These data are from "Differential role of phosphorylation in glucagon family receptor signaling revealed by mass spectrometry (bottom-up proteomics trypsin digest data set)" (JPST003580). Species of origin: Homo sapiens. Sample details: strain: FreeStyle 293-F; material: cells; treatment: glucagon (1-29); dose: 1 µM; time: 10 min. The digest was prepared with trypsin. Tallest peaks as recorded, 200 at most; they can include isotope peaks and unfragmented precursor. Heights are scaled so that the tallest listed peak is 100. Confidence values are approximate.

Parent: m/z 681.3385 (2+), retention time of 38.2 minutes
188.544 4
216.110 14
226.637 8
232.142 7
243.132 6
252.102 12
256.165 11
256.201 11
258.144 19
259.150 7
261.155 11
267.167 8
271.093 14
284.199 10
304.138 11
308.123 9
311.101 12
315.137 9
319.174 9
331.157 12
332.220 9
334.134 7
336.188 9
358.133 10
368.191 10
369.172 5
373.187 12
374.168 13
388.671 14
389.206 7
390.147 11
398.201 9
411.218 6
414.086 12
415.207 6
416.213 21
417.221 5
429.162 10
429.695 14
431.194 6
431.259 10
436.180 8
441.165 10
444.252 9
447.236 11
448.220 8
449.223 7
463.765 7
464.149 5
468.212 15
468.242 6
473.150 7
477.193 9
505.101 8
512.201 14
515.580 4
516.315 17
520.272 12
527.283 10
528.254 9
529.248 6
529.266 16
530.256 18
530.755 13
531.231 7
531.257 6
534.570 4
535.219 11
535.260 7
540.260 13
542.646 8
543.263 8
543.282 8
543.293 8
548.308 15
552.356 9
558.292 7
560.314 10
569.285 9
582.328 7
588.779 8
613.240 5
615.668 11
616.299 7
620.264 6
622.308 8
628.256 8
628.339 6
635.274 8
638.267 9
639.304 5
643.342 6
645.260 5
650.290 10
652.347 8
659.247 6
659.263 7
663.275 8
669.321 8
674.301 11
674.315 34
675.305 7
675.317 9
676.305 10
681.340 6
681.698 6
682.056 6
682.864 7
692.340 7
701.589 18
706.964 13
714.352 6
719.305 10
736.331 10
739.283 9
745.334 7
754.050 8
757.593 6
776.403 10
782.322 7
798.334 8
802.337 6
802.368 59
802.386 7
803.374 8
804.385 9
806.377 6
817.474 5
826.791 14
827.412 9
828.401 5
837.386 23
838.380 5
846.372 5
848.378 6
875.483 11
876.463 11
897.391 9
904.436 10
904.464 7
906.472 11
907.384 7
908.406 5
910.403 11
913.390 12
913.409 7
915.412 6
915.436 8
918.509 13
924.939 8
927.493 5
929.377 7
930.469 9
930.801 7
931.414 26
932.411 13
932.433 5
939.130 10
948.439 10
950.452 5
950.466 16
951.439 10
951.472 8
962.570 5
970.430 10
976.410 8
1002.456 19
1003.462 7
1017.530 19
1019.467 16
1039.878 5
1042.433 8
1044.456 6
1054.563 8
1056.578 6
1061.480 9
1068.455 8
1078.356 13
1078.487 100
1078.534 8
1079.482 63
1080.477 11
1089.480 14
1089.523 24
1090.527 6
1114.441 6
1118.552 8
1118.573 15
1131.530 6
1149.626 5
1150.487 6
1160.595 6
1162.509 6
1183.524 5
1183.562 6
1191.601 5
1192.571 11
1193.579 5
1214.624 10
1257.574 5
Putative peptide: [Carbamidomethyl]-LLFEGAGSNPGDK - moderate, 70%; or another sequence or form - very low, 30%
Measured neutral mass: 1360.662 Da
Assignments:
1078.487: y11
1079.482: y11 isotope
802.368: y9
674.315: y7
931.414: y10
416.213: y4
530.256: y5
932.411: y10 isotope
913.390: y10-H2O
1080.477: y11 2nd isotope
256.201: a2
431.259: b3
284.199: b2
560.314: b4
675.317: y7 isotope
398.201: y4-H2O
803.374: y9 isotope
531.231: y11-NH3++
681.340: parent++
531.257: y5 isotope